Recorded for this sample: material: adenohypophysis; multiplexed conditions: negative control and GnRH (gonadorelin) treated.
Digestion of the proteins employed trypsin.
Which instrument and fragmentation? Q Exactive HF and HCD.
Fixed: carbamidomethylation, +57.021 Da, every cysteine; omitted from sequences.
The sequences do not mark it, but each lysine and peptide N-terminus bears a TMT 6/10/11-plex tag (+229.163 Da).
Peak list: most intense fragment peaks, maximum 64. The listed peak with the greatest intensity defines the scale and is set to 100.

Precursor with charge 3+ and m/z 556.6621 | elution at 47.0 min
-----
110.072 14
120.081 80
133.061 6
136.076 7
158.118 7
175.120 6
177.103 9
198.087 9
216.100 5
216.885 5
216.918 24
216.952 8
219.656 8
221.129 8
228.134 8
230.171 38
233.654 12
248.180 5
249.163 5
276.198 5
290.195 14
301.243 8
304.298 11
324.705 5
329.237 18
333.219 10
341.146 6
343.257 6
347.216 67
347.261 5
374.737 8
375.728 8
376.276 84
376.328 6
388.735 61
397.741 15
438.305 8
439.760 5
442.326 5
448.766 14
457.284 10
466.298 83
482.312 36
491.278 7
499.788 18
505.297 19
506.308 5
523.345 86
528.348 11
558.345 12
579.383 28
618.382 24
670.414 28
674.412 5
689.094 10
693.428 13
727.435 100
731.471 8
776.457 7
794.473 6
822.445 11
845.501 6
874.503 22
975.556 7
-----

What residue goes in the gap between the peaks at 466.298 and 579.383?
The observed gap, 113.085, agrees with the residue mass of leucine or isoleucine (L/I), 113.084.

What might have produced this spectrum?
1. VHLNTFGFFK - 99%

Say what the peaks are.
H immonium = 110.072; F immonium = 120.081; NT-H2O internal = 198.087; NT internal = 216.100; LN internal = 228.134; intact tag = 230.171; b(2)^2+ = 233.654; b(3)^2+ = 290.195; a(1) = 301.243; b(1) = 329.237; b(4)^2+ = 347.216; y(1) = 376.276; b(5)-H2O^2+ = 388.735; b(5)^2+ = 397.741; a(2) = 438.305; b(2) = 466.298; b(7)^2+ = 499.788; y(2) = 523.345; b(3) = 579.383; y(3) = 670.414; b(4) = 693.428; y(4) = 727.435; b(5)-H2O = 776.457; b(5) = 794.473; y(5) = 874.503; y(6) = 975.556

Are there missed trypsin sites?
None were missed.